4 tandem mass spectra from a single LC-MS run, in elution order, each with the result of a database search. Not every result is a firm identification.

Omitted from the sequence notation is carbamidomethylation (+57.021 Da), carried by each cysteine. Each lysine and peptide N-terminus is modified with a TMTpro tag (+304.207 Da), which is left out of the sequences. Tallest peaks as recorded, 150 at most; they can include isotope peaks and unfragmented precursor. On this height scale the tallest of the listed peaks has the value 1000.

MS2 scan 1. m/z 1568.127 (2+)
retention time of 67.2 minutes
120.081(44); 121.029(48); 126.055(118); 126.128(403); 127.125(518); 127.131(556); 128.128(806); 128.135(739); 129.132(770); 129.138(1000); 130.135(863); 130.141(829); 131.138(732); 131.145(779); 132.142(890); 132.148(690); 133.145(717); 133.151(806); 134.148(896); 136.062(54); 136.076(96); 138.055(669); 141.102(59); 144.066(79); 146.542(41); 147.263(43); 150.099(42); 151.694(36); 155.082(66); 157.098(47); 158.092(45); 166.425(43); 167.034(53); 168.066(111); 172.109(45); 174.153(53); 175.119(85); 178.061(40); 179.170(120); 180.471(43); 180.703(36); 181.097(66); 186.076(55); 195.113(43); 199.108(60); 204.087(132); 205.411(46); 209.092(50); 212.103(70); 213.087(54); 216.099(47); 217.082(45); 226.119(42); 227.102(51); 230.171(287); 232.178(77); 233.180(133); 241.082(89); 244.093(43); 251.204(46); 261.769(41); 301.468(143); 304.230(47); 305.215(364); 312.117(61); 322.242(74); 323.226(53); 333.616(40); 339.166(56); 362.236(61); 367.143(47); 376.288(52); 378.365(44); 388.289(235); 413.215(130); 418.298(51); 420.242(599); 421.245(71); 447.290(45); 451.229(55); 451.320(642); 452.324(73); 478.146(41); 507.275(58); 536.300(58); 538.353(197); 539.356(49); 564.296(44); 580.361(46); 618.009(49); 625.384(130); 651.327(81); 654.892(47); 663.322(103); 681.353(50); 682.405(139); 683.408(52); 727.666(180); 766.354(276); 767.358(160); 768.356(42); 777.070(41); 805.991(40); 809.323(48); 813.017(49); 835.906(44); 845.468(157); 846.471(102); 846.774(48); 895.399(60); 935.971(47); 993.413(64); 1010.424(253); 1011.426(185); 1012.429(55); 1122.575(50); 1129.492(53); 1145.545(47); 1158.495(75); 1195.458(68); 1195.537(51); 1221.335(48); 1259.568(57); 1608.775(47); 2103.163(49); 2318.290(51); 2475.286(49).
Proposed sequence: DSGSDEDFLM(ox)EDDDDS(ph)DYGSSK selected as M+2, 0.99
Chemical formula: C112[13C]14H188N25[15N]4O59PS | Theoretical neutral mass: 3132.2412 Da | Matched intensity: 72%
Assignments: immonium F 120.08, reporter 126.13, reporter 127.13, reporter 127.13, reporter 128.13, reporter 128.14, reporter 129.13, reporter 129.14, reporter 130.14, reporter 130.14, reporter 131.14, reporter 131.15, reporter 132.14, reporter 132.15, reporter 133.15, reporter 133.15, reporter 134.15, immonium Y 136.08, intact tag 305.22, b1 420.24, b1 13C 421.25, y1 451.32, y1 13C 452.32, b2 507.28, a3 536.30, y2 538.35, y2 13C 539.36, b3 564.30, y3 625.38, b4 651.33, y4 682.41, y4 13C 683.41, b5 766.35, b5 13C 767.36, b5 13C2 768.36, y5 845.47, y5 13C 846.47, b6 895.40, b7 1010.42, b7 13C 1011.43, b7 13C2 1012.43, y9-H3PO4 1259.57

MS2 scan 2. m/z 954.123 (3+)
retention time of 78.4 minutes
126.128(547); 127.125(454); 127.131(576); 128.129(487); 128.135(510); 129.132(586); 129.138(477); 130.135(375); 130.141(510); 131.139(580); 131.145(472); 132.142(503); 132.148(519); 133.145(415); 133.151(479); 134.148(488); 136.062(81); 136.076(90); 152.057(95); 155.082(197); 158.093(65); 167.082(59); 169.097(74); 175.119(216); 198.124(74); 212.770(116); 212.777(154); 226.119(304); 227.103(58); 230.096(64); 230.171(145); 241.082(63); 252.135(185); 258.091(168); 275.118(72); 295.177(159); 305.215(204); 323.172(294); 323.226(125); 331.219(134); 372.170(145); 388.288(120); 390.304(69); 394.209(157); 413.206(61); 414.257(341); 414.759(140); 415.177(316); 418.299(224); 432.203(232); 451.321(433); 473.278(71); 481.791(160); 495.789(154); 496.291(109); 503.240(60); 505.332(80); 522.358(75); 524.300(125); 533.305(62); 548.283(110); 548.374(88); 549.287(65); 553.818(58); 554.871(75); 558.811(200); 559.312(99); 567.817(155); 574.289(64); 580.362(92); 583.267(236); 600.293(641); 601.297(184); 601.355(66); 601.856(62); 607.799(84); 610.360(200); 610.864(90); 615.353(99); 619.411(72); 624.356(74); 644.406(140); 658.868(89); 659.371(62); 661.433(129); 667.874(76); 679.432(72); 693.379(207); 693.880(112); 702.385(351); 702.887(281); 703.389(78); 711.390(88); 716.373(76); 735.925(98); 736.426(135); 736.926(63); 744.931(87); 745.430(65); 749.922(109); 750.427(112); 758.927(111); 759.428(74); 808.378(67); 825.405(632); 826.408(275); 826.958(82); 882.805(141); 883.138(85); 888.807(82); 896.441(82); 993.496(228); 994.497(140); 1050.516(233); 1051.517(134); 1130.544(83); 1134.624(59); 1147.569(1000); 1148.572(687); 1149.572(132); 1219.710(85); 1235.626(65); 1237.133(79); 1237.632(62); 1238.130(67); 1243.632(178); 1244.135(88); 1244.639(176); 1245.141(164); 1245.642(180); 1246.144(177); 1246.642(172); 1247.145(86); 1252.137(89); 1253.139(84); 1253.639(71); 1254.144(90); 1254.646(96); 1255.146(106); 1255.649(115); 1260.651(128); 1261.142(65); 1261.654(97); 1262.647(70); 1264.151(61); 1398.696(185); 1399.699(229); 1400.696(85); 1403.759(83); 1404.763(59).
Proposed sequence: LSRPS(ph)YGSISS(ph)LPGPAPQPAPCR selected as M+1, 0.90 / LSRPS(ph)YGSIS(ph)SLPGPAPQPAPCR selected as M+1, 0.05
Chemical formula: C112[13C]7H194N32[15N]2O41P2S | Theoretical neutral mass: 2858.3512 Da | Matched intensity: 69%
Assignments for the first candidate: reporter 126.13, reporter 127.13, reporter 127.13, reporter 128.13, reporter 128.14, reporter 129.13, reporter 129.14, reporter 130.14, reporter 130.14, reporter 131.14, reporter 131.15, reporter 132.14, reporter 132.15, reporter 133.15, reporter 133.15, reporter 134.15, immonium Y 136.08, internal-PG 155.08, y1-NH3 158.09, internal-PA 169.10, y1 175.12, internal-PQ-CO 198.12, internal-PQ 226.12, internal-PC-CO 230.10, internal-PGP 252.14, internal-PC 258.09, intact tag 305.22, internal-PQP 323.17, b3++ 331.22, a1 390.30, internal-PAPQ 394.21, y7++ 413.21, b5-H3PO4++ 414.26, b5-H3PO4++ 13C 414.76, y3-NH3 415.18, b1 418.30, y3 432.20, b6-H3PO4++ 495.79, b6-H3PO4++ 13C 496.29, y4 503.24, b2 505.33, b7-H3PO4++ 524.30, internal-PGPAPQ 548.28, internal-PGPAPQ 13C 549.29, b8-H3PO4++ 567.82, y11++ 574.29, y5-NH3 583.27, y5 600.29, y5 13C 601.30, b8-H2O++ 607.80, b9-H3PO4++ 624.36, b3-NH3 644.41, b3 661.43, b10-H3PO4++ 667.87, y7-NH3 808.38, y7 825.41, y7 13C 826.41, y8 896.44, y9 993.50, y9 13C 994.50, y10 1050.52, y10 13C 1051.52, b18++ 1130.54, b8-H3PO4 1134.62, y11 1147.57, y11 13C 1148.57, y11 13C2 1149.57, y12-NH3 1243.63, y12-NH3 13C 1244.64, y12-NH3 13C2 1245.64, y12-NH3 13C3 1246.64, y12 1260.65, y12 13C 1261.65, y12 13C2 1262.65

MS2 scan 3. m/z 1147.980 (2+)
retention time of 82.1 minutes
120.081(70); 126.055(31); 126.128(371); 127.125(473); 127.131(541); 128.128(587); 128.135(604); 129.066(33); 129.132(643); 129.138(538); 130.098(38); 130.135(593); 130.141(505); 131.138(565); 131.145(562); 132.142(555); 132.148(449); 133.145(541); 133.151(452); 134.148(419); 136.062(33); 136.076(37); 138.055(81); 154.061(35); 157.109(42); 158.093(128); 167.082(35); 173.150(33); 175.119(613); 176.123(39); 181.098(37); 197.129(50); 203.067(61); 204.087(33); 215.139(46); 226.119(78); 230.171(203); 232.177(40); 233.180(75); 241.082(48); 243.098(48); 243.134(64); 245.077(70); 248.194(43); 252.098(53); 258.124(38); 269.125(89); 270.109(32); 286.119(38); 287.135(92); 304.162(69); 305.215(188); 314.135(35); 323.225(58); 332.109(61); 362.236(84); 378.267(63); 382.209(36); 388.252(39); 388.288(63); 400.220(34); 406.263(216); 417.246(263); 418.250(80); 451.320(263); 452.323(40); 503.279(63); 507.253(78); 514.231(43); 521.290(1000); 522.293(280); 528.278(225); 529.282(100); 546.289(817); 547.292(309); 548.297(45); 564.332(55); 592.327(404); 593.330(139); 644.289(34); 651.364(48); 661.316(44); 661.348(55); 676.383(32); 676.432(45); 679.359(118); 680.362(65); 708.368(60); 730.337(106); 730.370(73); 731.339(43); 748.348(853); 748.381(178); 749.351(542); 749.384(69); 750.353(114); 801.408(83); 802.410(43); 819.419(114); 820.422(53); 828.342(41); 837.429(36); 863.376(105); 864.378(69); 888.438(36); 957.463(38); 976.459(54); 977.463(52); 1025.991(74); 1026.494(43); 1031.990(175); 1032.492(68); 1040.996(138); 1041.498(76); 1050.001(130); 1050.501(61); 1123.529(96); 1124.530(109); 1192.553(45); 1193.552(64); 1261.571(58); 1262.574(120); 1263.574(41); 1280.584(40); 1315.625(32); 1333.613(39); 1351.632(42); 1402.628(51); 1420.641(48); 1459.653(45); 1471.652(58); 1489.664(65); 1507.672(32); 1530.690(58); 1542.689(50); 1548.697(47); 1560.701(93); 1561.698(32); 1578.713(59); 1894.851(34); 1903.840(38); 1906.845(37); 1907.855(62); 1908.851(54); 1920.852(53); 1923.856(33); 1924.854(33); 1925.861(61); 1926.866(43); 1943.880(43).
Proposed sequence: TDASSAS(ph)S(ph)FLDSDELER selected as M+1, 0.65 / TDASS(ph)ASS(ph)FLDSDELER selected as M+1, 0.30
Assignments for the first candidate: immonium F 120.08, reporter 126.13, reporter 127.13, reporter 127.13, reporter 128.13, reporter 128.14, reporter 129.13, reporter 129.14, reporter 130.14, reporter 130.14, reporter 131.14, reporter 131.15, reporter 132.14, reporter 132.15, reporter 133.15, reporter 133.15, reporter 134.15, y1-H2O 157.11, y1-NH3 158.09, y1 175.12, y1 13C 176.12, internal-DS 203.07, internal-EL-CO 215.14, internal-EL 243.13, internal-DE 245.08, y2-NH3 287.14, y2 304.16, intact tag 305.22, internal-SDE 332.11, a1 378.27, y3-NH3 400.22, b1 406.26, y3 417.25, y3 13C 418.25, b2-H2O 503.28, b2 521.29, b2 13C 522.29, y4-H2O 528.28, y4-H2O 13C 529.28, y4 546.29, y4 13C 547.29, y4 13C2 548.30, a3 564.33, b3 592.33, b3 13C 593.33, y5-NH3 644.29, a4 651.36, y5 661.32, b4-H2O 661.35, b4 679.36, b4 13C 680.36, y6-H2O 730.34, y6-H2O 13C 731.34, y6 748.35, b5-H2O 748.38, y6 13C 749.35, b5-H2O 13C 749.38, y6 13C2 750.35, b6-H2O 819.42, b6-H2O 13C 820.42, b6 837.43, y7 863.38, y7 13C 864.38, y8 976.46, y8 13C 977.46, y9 1123.53, y9 13C 1124.53, y10-H3PO4 1192.55, y10-H3PO4 13C 1193.55, b10-H3PO4 1333.61

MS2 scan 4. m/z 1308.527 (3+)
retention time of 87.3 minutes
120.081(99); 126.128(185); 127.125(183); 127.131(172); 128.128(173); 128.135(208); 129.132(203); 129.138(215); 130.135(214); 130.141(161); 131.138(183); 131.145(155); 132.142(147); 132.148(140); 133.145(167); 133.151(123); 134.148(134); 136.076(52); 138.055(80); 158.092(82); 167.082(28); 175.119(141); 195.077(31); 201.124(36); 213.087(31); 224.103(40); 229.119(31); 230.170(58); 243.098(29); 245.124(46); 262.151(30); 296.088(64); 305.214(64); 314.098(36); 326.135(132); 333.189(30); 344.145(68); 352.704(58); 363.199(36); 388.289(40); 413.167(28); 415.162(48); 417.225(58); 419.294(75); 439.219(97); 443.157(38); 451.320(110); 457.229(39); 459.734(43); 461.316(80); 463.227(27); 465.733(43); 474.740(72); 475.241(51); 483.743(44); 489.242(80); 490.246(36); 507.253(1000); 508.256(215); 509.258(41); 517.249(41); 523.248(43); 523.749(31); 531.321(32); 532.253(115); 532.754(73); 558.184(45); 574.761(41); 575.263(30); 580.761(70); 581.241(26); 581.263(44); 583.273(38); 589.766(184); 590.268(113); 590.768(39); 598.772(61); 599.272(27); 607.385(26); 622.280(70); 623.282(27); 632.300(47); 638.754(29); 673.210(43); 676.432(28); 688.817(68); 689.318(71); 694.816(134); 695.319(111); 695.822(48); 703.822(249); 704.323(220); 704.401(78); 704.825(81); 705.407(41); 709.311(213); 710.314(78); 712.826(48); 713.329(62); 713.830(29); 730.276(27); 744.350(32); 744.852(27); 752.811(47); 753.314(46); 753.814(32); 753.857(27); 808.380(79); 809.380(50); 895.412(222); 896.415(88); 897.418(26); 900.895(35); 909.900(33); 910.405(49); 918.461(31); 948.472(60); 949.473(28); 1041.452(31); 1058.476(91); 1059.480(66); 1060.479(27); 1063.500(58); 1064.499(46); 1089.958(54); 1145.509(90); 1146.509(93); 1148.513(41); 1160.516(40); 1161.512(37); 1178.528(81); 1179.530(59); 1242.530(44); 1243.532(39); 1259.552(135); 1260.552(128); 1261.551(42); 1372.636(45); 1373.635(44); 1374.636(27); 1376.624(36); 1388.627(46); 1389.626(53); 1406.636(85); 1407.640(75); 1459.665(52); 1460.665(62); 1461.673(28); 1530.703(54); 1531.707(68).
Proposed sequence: RSSS(ph)EDDDLDVES(ph)DFDDASINSYSVSDGSTSR selected as M+2, 0.60 / RSS(ph)SEDDDLDVES(ph)DFDDASINSYSVSDGSTSR selected as M+2, 0.25 / RS(ph)SSEDDDLDVES(ph)DFDDASINSYSVSDGSTSR selected as M+2, 0.10
Assignments for the first candidate: immonium F 120.08, reporter 126.13, reporter 127.13, reporter 127.13, reporter 128.13, reporter 128.14, reporter 129.13, reporter 129.14, reporter 130.14, reporter 130.14, reporter 131.14, reporter 131.15, reporter 132.14, reporter 132.15, reporter 133.15, reporter 133.15, reporter 134.15, immonium Y 136.08, y1-NH3 158.09, y1 175.12, internal-SI 201.12, internal-DL 229.12, y2-NH3 245.12, y2 262.15, intact tag 305.21, internal-DDL 344.15, b4-H3PO4++ 352.70, y3 363.20, b5-H3PO4++ 417.23, internal-LDVE 457.23, b1 461.32, b6-H3PO4++ 474.74, b6-H3PO4++ 13C 475.24, y5-H2O 489.24, y5-H2O 13C 490.25, y5 507.25, y5 13C 508.26, y5 13C2 509.26, b2-NH3 531.32, b7-H3PO4++ 532.25, b7-H3PO4++ 13C 532.75, b7++ 581.24, b8-H3PO4++ 589.77, b8-H3PO4++ 13C 590.27, b8-H3PO4++ 13C2 590.77, a3 607.39, y6 622.28, y6 13C 623.28, b8++ 638.75, b10-H3PO4++ 703.82, b10-H3PO4++ 13C 704.32, b4-H3PO4 704.40, b10-H3PO4++ 13C2 704.83, b4-H3PO4 13C 705.41, y7 709.31, y7 13C 710.31, b10++ 752.81, b10++ 13C 753.31, b10++ 13C2 753.81, y8 808.38, y8 13C 809.38, y9 895.41, y9 13C 896.42, y9 13C2 897.42, b6-H3PO4 948.47, b6-H3PO4 13C 949.47, y10-NH3 1041.45, y10 1058.48, y10 13C 1059.48, y10 13C2 1060.48, b7-H3PO4 1063.50, b7-H3PO4 13C 1064.50, y11 1145.51, y11 13C 1146.51, b8-H3PO4 1178.53, b8-H3PO4 13C 1179.53, y12-NH3 1242.53, y12-NH3 13C 1243.53, y12 1259.55, y12 13C 1260.55, y12 13C2 1261.55, y13 1372.64, y13 13C 1373.64, y13 13C2 1374.64, b10-H3PO4 1406.64, b10-H3PO4 13C 1407.64, y14 1459.67, y14 13C 1460.67, y14 13C2 1461.67, y15 1530.70, y15 13C 1531.71

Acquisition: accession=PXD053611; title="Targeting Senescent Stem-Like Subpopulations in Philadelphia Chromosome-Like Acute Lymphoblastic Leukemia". Organism(s): Mus musculus. Digestion of the proteins employed trypsin. Instrument used: Q Exactive HF. Fragmentation used: HCD.